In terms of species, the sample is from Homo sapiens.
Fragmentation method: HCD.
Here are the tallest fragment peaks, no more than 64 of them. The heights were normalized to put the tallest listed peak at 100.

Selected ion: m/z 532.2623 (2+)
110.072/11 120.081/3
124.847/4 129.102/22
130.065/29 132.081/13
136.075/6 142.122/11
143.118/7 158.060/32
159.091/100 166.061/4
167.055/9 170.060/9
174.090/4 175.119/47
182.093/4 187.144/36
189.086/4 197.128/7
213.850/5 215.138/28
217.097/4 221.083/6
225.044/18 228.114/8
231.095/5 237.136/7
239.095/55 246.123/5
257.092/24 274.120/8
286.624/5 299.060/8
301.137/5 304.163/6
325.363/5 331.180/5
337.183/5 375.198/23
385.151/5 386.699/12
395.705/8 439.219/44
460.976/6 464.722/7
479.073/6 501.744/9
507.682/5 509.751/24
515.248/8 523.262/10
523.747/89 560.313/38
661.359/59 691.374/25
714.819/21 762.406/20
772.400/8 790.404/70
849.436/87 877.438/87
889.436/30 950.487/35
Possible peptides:
#1 WSETGKAER: confident, 99%
Modified residues: none | Molecular formula: C45H70N14O16 | Intensity explained: 48% | Backbone bonds with an ion: 7 of 8 | From protein: Carnosine N-methyltransferase (CARNMT1, Q8N4J0) | Protein's organism: Homo sapiens | Residues whose order the peaks leave open: G5-K6
Annotation: {"159.09": "immonium W", "175.12": "y1", "231.10": "int(ET)", "246.12": "a2", "274.12": "b2", "304.16": "y2", "331.18": "y6++", "375.20": "y3", "385.15": "b3-H2O", "386.70": "y7-H2O++", "395.71": "y7++", "439.22": "y8++", "523.26": "parent-H2O++", "523.75": "parent-NH3++", "560.31": "y5", "661.36": "y6", "772.40": "y7-H2O", "790.40": "y7", "877.44": "y8"}